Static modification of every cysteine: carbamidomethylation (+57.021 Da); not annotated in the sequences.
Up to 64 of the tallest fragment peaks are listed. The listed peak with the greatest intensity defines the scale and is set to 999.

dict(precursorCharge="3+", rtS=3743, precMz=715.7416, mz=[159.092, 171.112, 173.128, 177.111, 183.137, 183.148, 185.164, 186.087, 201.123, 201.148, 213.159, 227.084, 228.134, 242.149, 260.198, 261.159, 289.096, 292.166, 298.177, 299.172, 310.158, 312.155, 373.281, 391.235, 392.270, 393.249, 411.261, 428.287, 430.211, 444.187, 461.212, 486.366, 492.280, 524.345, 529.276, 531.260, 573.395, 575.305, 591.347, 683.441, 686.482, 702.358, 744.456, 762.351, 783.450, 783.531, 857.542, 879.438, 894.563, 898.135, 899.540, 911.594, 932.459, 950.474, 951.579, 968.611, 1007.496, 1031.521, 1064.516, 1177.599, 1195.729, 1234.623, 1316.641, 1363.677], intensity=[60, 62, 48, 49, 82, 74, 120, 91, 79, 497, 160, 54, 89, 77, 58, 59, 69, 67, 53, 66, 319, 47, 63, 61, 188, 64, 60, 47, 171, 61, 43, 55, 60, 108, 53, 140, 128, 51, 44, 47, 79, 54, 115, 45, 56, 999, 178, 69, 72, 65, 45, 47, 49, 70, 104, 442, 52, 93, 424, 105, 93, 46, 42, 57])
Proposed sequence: YKVTVCGAAGGIGQPLSLLLK (0.99)
Mods: only the fixed ones; Monoisotopic mass: 2144.2027 Da; Source protein: Malate dehydrogenase, mitochondrial (Mdh2, Q9VEB1); Neutral mass: 2144.203 Da; Order not shown by the fragments: Y1-K2, C6-A8, L20-K21
Peak labels:
- 171.112: internal GI
- 173.128: internal VT-CO
- 186.087: internal GQ
- 201.123: internal VT
- 228.134: internal GGI
- 260.198: y2+
- 289.096: internal CGA
- 292.166: b2+
- 298.177: internal PLS
- 299.172: internal IGQ
- 373.281: y3+
- 391.235: b3+
- 392.270: y7++
- 411.261: internal PLSL
- 428.287: internal KVTV
- 486.366: y4+
- 492.280: b4+
- 524.345: internal PLSLL
- 573.395: y5+
- 591.347: b5+
- 686.482: y6+
- 783.531: y7+
- 879.438: b8+
- 894.563: y8-NH3+
- 911.594: y8+
- 932.459: b9-H2O+
- 950.474: b9+
- 951.579: y9-NH3+
- 968.611: y9+
- 1007.496: b10+
- 1064.516: b11+
- 1177.599: b12+
- 1195.729: y12+
- 1234.623: b13+

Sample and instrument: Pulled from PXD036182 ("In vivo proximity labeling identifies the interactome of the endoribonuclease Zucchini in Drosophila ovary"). The origin of the sample is Drosophila melanogaster. Recorded for this sample: material: ovary; extract: streptavidin-enriched biotinylated peptides. Enzyme: trypsin. MS/MS on Orbitrap Eclipse, fragmentation by HCD.